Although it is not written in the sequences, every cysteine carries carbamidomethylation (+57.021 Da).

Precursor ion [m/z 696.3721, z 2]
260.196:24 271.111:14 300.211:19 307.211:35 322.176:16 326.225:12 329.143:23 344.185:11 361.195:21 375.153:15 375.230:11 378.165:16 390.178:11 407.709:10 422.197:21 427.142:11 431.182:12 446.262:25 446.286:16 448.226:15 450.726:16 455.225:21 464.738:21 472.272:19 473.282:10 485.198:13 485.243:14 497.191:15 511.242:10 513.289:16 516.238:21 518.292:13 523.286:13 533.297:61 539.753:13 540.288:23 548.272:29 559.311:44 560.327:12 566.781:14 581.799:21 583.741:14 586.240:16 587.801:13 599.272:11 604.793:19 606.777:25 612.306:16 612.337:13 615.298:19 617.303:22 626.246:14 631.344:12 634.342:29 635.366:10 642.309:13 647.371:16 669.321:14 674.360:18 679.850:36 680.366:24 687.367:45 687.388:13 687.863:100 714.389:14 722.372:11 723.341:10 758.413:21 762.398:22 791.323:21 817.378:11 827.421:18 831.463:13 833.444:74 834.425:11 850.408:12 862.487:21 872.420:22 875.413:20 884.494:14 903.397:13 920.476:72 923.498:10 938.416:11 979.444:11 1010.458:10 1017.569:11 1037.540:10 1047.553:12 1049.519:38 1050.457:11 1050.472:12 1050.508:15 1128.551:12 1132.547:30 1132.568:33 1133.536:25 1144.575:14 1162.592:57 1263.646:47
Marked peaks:
  260.20 y2 +LK
  375.23 y3 +D
  446.26 y4 +A
  533.30 y5 +S
  634.34 y6 +T
  762.40 y7 +Q
  833.44 y8 +A
  920.48 y9 +S
  1049.52 y10 +E
  1162.59 y11 +I
  581.80 y11++
  1263.65 y12 +T
  472.27 b4
  559.31 b5 +S
  758.41 b7 +AQ
  1132.55 b11
  566.78 b11++
  617.30 y6-NH3
  1144.58 y11-H2O
  612.34 b6-H2O
  464.74 b9-H2O++
  687.37 prec-H2O++
  687.86 prec-NH3++
  344.19 internal TIE
  375.15 internal TSAD
Putative peptide: KTIESAQTSADLK 99%
Molecular formula: C58H102N16O23; Monoisotopic mass: 1390.7304 Da; Error: -0.5 ppm; Explained intensity: 42%; Backbone bonds with an ion: 11 of 12; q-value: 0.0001

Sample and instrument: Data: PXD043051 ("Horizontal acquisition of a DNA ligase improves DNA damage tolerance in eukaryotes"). The sample analysed here came from Adineta vaga. Experimental condition: material: whole animal soluble protein extract. For digestion, trypsin was used. MS/MS acquired on timsTOF Pro.